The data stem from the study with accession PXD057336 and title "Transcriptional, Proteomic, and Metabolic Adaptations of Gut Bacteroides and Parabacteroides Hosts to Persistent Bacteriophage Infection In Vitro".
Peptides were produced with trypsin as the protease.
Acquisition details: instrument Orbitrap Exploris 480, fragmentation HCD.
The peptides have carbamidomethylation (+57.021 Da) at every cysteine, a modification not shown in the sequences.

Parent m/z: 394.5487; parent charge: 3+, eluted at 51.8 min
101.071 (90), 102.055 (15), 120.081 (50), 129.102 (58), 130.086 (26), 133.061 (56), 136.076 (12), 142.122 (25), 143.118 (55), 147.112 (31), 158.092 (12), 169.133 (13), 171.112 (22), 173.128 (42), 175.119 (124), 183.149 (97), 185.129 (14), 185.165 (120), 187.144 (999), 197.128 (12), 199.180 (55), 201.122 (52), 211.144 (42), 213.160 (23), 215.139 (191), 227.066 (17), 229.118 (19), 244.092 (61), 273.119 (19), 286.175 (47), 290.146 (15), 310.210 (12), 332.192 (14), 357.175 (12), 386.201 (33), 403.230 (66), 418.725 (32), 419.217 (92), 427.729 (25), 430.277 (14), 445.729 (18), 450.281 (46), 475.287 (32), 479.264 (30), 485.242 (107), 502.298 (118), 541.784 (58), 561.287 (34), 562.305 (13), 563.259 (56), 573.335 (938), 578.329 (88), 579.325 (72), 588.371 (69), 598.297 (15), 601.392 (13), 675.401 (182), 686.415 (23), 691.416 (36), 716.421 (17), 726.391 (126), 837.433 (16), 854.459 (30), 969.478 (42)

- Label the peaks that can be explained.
  101.07 immonium Q, 102.06 immonium E, 120.08 immonium F, 129.10 y1-18, 130.09 y1-17, 147.11 y1, 185.17 a2, 213.16 b2, 418.73 y6-18(2+), 419.22 y6-17(2+), 427.73 y6(2+), 450.28 y3, 485.24 y7(2+), 541.78 y8(2+), 579.33 y4, 726.39 y5, 854.46 y6, 969.48 y7

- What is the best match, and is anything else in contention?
  VIDQFEFRK - confident, 99%

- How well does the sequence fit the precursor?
  Compared with the calculated m/z (394.5486), the error amounts to +0.2 ppm.

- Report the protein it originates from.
  Probable butyrate kinase (buk, Q8A4P5, Bacteroides thetaiotaomicron), residues 42 to 50 (shared; other genes: 3).

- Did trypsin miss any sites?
  Missed cleavages: 1; C-terminal to R8.